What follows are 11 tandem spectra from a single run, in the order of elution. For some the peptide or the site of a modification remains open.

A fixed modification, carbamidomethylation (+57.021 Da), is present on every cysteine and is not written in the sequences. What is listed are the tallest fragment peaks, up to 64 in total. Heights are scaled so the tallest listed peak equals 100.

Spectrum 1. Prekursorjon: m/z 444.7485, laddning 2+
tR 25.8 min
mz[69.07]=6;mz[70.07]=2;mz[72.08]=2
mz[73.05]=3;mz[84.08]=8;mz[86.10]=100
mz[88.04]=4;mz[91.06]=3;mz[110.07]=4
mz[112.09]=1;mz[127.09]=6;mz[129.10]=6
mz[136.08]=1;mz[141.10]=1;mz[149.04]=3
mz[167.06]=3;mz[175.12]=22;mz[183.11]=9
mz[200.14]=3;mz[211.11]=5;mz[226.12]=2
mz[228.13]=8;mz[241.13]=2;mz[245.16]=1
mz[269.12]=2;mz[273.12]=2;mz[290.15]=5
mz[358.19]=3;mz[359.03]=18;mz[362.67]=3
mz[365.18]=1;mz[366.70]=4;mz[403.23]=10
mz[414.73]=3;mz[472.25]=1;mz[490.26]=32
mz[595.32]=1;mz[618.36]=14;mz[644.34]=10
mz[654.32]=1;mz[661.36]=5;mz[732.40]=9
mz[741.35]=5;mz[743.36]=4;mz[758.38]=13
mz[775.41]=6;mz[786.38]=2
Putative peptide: ISERLDR
Certainty: low
Fragment assignments:
y1+	175.12
y2+	290.15
y3+	403.23
y6+	775.41
y2-NH3+	273.12
y6-NH3+	758.38
b2-H2O+	183.11
Imm-L/I	86.10
Imm-D	88.04
Imm-R-NH3	112.09

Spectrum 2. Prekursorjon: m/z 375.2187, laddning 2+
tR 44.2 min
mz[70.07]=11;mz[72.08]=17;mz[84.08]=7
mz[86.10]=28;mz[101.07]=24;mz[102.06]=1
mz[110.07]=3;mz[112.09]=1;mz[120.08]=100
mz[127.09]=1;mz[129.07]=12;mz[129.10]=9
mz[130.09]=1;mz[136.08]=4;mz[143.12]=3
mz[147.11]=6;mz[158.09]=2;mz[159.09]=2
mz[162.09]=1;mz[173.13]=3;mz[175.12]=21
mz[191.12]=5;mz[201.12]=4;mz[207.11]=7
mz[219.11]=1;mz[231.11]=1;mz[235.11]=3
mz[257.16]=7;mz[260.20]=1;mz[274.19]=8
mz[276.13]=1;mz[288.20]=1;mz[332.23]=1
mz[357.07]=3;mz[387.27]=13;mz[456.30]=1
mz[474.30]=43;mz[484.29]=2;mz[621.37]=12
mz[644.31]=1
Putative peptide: AGFLSVR
Certainty: very low
Competing matches: AGFISVR [very low]
Leucine and isoleucine cannot be told apart here.
Fragment assignments under the best match:
y1+	175.12
y2+	274.19
y4+	474.30
y5+	621.37
b2+	129.07
b3+	276.13
y1-NH3+	158.09
y2-NH3+	257.16
a2+	101.07
int(LS-CO)	173.13
int(LS)	201.12
Imm-V	72.08
Imm-L/I	86.10
Imm-R-NH3	112.09
Imm-F	120.08

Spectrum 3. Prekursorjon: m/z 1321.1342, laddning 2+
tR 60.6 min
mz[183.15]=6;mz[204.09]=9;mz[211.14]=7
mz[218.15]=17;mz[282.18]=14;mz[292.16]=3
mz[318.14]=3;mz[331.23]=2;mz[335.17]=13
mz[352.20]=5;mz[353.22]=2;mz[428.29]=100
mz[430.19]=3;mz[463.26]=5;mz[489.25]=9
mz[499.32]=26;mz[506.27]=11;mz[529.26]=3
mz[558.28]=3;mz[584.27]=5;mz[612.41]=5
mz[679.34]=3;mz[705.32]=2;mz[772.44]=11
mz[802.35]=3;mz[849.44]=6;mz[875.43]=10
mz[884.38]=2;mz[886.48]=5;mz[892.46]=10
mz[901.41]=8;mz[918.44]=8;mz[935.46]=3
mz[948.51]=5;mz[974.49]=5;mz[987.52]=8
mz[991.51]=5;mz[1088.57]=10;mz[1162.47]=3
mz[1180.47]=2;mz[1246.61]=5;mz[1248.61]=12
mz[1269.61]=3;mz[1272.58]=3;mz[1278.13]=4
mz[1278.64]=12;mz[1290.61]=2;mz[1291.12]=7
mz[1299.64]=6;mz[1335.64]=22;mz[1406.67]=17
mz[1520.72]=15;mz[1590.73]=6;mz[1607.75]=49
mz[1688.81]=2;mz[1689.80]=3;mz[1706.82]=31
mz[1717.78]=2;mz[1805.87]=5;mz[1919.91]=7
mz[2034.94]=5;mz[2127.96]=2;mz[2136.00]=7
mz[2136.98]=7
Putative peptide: no peptide assigned

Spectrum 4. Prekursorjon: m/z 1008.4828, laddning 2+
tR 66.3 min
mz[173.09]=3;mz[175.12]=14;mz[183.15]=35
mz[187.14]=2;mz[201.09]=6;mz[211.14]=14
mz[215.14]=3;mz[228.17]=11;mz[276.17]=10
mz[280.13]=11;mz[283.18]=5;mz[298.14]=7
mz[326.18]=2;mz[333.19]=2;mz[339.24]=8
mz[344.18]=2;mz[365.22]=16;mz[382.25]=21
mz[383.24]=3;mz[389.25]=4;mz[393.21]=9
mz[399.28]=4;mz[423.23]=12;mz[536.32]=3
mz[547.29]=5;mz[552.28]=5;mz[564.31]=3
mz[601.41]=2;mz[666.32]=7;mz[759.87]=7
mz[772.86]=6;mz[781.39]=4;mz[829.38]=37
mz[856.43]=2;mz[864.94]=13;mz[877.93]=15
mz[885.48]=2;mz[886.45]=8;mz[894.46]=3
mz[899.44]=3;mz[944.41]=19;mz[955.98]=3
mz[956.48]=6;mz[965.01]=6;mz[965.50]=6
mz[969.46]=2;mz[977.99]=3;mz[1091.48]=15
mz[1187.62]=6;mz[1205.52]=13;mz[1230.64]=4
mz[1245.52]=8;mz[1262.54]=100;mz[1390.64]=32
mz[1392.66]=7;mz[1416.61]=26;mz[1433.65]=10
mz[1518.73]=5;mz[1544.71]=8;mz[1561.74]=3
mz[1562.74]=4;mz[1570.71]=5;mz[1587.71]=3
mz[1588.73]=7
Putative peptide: no peptide assigned

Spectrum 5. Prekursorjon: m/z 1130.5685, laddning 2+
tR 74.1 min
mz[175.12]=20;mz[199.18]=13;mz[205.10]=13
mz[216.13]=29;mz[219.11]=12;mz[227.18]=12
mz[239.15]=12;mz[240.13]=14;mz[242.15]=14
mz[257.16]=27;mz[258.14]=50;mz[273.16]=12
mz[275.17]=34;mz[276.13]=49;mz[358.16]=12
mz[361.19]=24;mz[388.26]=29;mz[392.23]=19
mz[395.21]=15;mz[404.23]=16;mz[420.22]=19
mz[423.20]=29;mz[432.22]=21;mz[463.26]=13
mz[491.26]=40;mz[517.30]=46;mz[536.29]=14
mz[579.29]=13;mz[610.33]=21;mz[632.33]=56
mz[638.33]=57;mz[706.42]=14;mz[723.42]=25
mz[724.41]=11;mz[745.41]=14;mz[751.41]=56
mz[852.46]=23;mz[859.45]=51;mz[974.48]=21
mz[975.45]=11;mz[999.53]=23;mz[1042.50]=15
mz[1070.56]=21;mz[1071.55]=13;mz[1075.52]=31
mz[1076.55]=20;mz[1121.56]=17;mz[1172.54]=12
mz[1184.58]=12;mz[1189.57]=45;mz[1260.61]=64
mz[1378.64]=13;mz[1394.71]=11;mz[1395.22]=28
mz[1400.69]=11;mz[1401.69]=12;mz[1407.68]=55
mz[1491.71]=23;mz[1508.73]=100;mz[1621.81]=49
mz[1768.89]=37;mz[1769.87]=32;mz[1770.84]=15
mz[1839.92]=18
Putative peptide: unassigned

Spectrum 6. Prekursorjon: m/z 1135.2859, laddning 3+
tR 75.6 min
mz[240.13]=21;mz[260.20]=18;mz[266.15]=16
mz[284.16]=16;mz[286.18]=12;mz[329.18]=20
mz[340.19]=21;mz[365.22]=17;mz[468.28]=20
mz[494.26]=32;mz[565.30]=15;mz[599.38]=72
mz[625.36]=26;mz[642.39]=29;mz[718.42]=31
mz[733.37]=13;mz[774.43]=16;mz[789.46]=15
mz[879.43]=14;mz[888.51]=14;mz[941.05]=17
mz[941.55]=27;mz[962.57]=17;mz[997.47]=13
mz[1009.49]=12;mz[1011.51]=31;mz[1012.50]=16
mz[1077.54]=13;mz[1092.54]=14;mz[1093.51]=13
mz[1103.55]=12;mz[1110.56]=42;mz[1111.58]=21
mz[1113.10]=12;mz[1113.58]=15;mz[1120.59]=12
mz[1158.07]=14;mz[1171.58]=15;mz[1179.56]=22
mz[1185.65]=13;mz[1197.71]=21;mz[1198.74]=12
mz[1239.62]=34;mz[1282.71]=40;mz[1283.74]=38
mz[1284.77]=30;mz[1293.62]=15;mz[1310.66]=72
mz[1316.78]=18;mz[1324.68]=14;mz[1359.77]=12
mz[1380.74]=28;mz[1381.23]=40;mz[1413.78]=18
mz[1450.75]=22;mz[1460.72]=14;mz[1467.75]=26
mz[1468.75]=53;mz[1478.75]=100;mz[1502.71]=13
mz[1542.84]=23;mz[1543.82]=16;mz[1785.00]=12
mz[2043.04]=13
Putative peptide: not identified

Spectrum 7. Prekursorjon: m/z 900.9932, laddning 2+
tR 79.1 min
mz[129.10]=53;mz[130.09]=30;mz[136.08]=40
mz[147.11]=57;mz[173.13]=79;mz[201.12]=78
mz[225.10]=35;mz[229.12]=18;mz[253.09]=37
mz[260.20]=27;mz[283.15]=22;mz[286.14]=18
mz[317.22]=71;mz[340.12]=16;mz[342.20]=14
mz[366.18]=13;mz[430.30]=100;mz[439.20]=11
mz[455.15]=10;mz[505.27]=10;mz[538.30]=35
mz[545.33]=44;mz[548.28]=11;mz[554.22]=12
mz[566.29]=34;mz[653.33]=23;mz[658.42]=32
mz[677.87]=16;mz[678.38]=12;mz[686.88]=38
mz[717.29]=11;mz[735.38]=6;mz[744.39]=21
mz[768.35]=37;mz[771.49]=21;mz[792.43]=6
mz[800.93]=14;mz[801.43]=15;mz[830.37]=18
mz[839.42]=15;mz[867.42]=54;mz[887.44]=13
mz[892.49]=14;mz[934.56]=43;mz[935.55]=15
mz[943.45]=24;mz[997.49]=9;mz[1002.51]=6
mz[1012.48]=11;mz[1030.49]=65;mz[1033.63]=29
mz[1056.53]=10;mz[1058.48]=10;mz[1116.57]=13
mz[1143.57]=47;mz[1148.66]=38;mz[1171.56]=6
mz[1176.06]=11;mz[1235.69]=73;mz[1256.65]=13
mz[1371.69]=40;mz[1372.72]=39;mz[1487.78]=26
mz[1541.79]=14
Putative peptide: unknown

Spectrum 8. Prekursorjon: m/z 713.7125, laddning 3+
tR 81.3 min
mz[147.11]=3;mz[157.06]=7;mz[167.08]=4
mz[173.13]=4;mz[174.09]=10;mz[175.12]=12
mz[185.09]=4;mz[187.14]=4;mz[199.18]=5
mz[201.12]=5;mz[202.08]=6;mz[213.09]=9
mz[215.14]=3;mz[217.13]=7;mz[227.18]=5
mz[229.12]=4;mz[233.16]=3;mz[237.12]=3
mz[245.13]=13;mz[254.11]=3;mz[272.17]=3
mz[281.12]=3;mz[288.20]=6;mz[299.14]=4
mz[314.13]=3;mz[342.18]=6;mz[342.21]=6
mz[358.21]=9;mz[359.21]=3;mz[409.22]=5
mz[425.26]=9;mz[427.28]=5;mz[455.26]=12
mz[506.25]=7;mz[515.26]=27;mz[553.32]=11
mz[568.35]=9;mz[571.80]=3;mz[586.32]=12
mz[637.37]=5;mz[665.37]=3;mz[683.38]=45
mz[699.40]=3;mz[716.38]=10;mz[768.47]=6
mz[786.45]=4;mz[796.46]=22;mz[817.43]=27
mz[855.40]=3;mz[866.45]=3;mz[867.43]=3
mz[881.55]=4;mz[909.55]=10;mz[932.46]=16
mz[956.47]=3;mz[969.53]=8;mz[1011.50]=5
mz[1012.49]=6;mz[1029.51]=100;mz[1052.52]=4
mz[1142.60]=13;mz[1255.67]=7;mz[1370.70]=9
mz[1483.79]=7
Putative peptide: unknown

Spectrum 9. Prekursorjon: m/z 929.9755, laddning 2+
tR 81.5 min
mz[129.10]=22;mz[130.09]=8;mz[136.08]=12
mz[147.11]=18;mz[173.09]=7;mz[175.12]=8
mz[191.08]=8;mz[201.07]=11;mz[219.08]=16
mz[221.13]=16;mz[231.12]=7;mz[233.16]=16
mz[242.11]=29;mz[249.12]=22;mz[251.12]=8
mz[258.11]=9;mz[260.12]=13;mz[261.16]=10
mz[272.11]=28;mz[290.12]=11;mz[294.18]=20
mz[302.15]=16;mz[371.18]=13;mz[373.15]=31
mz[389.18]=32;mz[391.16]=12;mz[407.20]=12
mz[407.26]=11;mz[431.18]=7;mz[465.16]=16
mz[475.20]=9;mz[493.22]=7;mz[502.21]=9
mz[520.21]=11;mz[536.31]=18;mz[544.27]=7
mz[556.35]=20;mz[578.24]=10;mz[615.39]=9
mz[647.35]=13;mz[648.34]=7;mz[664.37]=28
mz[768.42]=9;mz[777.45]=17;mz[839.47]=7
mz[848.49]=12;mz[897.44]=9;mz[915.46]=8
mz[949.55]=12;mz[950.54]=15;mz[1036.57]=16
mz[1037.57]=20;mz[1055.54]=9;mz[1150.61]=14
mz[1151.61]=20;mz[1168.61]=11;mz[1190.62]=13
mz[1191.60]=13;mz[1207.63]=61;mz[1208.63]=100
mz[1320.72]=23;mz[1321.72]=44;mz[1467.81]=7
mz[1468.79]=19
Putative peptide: none found

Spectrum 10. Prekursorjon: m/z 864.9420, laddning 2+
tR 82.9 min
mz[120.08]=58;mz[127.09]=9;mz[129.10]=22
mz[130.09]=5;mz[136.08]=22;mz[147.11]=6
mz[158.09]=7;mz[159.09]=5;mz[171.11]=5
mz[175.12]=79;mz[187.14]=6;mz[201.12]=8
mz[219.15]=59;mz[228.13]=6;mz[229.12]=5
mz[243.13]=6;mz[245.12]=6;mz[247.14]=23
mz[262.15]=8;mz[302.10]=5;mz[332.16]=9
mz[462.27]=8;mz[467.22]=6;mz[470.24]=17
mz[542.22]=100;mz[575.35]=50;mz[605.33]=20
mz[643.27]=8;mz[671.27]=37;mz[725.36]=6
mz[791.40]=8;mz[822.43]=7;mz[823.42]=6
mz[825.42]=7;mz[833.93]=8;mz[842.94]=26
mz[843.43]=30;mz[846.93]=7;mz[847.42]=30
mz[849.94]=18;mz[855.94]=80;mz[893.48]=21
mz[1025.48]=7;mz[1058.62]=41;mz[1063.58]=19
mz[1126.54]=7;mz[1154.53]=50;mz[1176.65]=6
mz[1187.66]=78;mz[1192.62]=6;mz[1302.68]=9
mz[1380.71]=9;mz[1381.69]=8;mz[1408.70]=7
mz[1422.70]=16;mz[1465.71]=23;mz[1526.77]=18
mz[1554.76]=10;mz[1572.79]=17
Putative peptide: unidentified

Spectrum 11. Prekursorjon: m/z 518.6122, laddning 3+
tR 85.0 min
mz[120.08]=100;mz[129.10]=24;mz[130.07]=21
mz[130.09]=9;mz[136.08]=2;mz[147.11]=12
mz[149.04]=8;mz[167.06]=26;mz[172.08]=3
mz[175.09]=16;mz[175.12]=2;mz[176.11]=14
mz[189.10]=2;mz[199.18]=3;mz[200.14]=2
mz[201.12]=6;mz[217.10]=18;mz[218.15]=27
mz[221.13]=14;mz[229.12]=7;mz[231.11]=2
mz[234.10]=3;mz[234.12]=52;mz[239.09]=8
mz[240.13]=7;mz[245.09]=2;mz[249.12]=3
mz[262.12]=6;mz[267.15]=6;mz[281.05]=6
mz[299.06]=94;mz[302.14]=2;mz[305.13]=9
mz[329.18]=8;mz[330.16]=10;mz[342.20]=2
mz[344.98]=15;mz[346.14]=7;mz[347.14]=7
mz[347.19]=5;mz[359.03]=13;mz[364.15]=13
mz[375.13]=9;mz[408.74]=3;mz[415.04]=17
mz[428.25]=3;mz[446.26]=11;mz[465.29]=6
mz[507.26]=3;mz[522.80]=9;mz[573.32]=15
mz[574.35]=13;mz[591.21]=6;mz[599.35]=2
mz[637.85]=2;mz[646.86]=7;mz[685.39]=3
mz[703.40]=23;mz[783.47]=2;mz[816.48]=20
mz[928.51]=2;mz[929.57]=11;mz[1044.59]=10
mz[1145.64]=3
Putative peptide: none found

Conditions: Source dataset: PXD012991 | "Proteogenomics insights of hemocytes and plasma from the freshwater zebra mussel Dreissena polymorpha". This sample is of Dreissena polymorpha origin. Proteins run briefly into SDS-PAGE, excised as a single band, trypsin digested; peptides analysed by LC-MS/MS on a Q Exactive HF. The peptides result from digestion with trypsin.